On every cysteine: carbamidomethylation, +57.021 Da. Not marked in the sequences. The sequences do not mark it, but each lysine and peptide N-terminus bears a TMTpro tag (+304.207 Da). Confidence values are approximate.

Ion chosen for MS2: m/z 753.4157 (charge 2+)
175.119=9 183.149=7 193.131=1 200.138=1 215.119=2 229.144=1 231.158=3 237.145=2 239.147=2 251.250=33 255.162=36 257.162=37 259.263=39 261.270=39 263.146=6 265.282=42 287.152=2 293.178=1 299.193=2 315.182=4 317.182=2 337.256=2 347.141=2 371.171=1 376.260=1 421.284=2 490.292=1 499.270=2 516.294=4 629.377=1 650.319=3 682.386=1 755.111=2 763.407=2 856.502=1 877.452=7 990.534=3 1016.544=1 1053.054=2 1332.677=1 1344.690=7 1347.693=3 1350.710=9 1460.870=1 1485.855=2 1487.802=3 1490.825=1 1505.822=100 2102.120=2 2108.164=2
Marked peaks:
m/z 175.119: y1 +R
m/z 516.294: y4 +PLM
m/z 629.377: y5 +I
m/z 856.502: y7 +IN
m/z 1016.544: y8 +C
m/z 490.292: b2 +AN
m/z 650.319: b3 +C
m/z 763.407: b4 +I
m/z 877.452: b5 +N
m/z 990.534: b6 +I
m/z 499.270: y4-NH3
m/z 1505.822: p
Best candidate: ANCINIPLMR (strong)
Modified residues: only the fixed ones; Elemental formula: C58[13C]7H113N17[15N]2O17S2; Mass error: -0.7 ppm; Matched intensity: 30%; Bond coverage: 6 of 9; Neutral mass: 1504.817 Da; Termini: one end was not made by the enzyme; Residues the ladder does not order: A1-N2, P7-M9

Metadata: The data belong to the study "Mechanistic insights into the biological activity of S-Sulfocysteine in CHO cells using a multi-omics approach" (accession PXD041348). Sample from Cricetulus griseus. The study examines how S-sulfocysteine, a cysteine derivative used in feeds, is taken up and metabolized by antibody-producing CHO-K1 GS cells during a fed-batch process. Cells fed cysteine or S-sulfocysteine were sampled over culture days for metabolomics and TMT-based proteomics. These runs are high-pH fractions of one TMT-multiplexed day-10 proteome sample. Recorded for this sample: run type: fraction series; strain: CHO-K1 GS; material: cells; extract: tryptic peptides, high pH reversed-phase fraction; fraction: fraction 4. The proteins had been digested by trypsin. Acquisition was done on timsTOF Pro.